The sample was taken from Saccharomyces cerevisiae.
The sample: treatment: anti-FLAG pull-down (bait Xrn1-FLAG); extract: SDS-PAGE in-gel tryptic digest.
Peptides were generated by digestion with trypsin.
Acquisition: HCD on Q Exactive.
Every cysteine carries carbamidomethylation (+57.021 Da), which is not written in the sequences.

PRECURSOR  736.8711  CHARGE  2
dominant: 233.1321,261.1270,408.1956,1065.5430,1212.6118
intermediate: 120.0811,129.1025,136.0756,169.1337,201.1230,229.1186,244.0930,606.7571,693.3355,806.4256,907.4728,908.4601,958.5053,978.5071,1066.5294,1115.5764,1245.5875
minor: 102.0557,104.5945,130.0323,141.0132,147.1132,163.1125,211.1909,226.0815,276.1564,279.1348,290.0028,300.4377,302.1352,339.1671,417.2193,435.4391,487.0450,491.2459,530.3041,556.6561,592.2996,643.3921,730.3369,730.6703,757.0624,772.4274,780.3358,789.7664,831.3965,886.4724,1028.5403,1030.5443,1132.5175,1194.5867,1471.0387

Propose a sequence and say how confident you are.
1) M[Oxidation]IFSATLTTNTEK (high, 99%)

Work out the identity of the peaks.
233.1321  a2
1212.6118  y11
261.1270  b2
1065.5430  y10
408.1956  b3
907.4728  y8
978.5071  y9
693.3355  y6
806.4256  y7
120.0811  Imm-F
129.1025  y1-H2O
147.1132  y1
102.0557  Imm-E
592.2996  y5
276.1564  y2
491.2459  y4

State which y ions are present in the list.
y1, y2, y4, y5, y6, y7, y8, y9, y10 and y11.

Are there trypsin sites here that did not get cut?
No site was missed.

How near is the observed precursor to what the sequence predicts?
The m/z should be 736.8687 in theory, so the error is +3.3 ppm.